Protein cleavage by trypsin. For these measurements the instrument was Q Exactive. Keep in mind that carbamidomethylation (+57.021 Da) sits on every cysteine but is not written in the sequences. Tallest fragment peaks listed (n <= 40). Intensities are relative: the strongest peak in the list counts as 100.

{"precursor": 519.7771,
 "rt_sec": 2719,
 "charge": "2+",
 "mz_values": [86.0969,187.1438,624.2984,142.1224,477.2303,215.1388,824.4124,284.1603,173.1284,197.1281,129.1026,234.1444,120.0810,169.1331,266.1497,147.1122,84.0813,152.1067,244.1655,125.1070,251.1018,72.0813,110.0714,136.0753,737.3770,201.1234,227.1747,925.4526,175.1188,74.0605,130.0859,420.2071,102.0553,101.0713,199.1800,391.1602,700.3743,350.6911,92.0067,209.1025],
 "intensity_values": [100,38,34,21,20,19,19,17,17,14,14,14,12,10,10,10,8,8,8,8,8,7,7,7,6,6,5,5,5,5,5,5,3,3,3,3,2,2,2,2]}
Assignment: TLSVSEM[+15.9949]KK
Est. probability: 0.90
Other possibilities: none
Calculated monoisotopic mass: 1037.5427 Da
Error: -2.9 ppm
Matched intensity: 59%
Cleavages seen: 3 of 8
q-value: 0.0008
Residues the ladder does not order: T1-L2, V4-K8
Annotated peaks:
- 72.0813: Imm-V
- 74.0605: a(1)
- 84.0813: Imm-K-NH3
- 86.0969: Imm-L/I
- 102.0553: Imm-E
- 129.1026: y(1)-H2O
- 130.0859: y(1)-NH3
- 147.1122: y(1)
- 173.1284: int. LS-CO
- 187.1438: a(2)
- 197.1281: b(2)-H2O
- 201.1234: int. LS
- 215.1388: b(2)
- 284.1603: b(3)-H2O
- 737.3770: y(6)
- 824.4124: y(7)